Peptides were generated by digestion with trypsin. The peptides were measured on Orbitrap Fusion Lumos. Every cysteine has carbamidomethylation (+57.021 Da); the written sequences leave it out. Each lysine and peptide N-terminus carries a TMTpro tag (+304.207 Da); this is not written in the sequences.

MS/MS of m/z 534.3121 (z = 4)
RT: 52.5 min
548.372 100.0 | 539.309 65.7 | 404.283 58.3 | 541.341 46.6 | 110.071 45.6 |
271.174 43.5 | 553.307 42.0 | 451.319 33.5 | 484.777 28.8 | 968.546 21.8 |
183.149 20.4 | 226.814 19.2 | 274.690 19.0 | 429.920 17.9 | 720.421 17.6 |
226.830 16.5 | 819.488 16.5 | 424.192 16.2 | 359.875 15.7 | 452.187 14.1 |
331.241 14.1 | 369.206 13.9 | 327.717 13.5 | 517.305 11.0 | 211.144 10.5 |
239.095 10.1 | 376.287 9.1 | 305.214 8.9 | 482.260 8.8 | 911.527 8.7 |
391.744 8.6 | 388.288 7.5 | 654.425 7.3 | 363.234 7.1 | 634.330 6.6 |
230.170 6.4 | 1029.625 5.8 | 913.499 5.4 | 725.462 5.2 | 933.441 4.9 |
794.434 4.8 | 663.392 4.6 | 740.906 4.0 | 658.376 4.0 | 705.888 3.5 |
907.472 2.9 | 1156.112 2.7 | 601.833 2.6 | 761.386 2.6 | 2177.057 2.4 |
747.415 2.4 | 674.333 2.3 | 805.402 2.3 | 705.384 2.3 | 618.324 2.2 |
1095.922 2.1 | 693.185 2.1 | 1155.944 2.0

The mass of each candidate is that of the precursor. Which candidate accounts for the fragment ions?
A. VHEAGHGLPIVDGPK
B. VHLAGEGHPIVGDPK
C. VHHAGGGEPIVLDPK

The answer is B. Matched b and y ions stand at 13 for A, 24 for B and 7 for C.

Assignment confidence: very high, 99%
Explained peaks:
- 110.071: imm(H)
- 183.149: internal PI-CO
- 211.144: internal PI
- 271.174: b2(2+)
- 274.690: y2(2+)
- 305.214: cleaved tag
- 327.717: b3(2+)
- 363.234: b4(2+)
- 369.206: b8(3+)
- 376.287: a1
- 391.744: b5(2+)
- 404.283: b1
- 451.319: y1
- 482.260: internal PIVGD
- 484.777: b7(2+)
- 541.341: b2
- 548.372: y2
- 553.307: b8(2+)
- 601.833: b9(2+)
- 654.425: b3
- 658.376: b10(2+)
- 663.392: y3
- 705.384: y11(2+)
- 705.888: y11(2+) isotope
- 720.421: y4
- 725.462: b4
- 740.906: y12(2+)
- 819.488: y5
- 911.527: b6
- 968.546: b7
- 1029.625: y7